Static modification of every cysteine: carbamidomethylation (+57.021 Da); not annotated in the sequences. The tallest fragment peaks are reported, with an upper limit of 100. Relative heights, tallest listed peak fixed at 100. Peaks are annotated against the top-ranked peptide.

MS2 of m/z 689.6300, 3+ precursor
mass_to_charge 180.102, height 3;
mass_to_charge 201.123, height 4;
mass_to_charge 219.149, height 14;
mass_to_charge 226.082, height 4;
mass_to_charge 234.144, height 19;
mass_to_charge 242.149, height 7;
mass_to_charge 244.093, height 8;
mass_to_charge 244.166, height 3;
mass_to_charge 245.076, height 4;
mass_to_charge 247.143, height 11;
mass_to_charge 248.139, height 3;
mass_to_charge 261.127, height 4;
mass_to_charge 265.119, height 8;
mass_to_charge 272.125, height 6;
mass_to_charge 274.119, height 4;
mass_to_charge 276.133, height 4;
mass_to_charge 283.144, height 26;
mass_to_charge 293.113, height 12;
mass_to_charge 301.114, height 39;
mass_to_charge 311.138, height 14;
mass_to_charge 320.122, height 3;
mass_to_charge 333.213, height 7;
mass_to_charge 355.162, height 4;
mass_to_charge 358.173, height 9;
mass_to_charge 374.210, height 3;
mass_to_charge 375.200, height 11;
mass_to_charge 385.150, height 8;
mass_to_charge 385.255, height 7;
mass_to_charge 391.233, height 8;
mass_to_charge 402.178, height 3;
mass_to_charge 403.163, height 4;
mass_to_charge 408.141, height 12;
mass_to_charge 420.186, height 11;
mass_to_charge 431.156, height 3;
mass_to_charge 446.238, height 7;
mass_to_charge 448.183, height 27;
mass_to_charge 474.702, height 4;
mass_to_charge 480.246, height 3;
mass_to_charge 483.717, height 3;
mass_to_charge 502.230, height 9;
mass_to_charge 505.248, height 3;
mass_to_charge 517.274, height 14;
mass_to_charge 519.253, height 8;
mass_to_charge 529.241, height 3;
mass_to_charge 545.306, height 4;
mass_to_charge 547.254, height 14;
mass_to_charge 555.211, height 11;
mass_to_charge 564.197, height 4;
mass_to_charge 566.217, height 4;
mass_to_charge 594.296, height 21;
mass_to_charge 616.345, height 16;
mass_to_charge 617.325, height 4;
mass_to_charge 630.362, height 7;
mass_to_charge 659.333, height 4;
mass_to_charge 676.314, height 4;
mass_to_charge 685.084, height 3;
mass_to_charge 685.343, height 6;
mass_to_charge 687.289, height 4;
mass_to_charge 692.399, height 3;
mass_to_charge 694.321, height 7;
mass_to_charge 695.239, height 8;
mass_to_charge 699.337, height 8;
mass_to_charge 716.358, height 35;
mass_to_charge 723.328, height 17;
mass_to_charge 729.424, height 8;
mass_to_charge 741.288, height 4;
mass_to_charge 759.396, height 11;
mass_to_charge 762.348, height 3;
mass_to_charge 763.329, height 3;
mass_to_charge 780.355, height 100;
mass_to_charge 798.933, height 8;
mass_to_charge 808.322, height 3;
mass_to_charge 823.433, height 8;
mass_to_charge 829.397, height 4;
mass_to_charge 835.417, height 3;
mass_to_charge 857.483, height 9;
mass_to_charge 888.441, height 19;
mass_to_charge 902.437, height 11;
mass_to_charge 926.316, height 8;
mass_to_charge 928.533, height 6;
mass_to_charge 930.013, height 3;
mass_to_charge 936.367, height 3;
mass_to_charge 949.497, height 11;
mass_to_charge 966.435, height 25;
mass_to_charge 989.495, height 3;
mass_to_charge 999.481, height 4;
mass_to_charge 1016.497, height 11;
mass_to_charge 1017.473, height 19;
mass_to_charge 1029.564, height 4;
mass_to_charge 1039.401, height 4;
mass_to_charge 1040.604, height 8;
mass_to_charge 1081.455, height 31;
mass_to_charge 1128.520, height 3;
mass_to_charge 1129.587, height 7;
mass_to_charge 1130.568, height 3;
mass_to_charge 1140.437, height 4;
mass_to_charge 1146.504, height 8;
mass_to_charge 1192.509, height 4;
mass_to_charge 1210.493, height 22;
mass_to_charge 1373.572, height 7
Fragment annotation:
* 234.144 = y2
* 333.213 = y3
* 480.246 = y4
* 594.296 = y5
* 723.328 = y6
* 780.355 = y7
* 966.435 = y8
* 483.717 = y8(2+)
* 1081.455 = y9
* 1210.493 = y10
* 1373.572 = y11
* 687.289 = y11(2+)
* 301.114 = b3
* 448.183 = b4
* 547.254 = b5
* 694.321 = b6
* 659.333 = y6-CH4SO
* 716.358 = y7-CH4SO
* 762.348 = y7-H2O
* 763.329 = y7-NH3
* 902.437 = y8-CH4SO
* 1146.504 = y10-CH4SO
* 1192.509 = y10-H2O
* 431.156 = b4-NH3
* 529.241 = b5-H2O
* 676.314 = b6-H2O
* 420.186 = a4
* 519.253 = a5
* 375.200 = int. QFV
* 408.141 = int. YED
* 555.211 = int. FYED
Top hit: GDQFVFYEDWGENM[+15.9949]VSK
How sure: high, 99%
Next best: none in contention
Calculated mass: 2065.8728 Da; Backbone bonds with an ion: 13 of 16; Protein: Acylamino-acid-releasing enzyme (APEH, P13798); Protein positions: 203-219; Order taken from the database: G1-Q3, S16-K17

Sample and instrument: Sample: Homo sapiens. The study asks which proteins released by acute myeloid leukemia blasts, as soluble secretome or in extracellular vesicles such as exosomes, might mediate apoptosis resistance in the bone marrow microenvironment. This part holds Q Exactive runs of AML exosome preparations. The sample: material: exosomes (extracellular vesicles) from AML blasts; clinical group: acute myeloid leukemia; method: LC-MS/MS, Q Exactive. The digestion used trypsin. The technique used to fragment the peptides was HCD.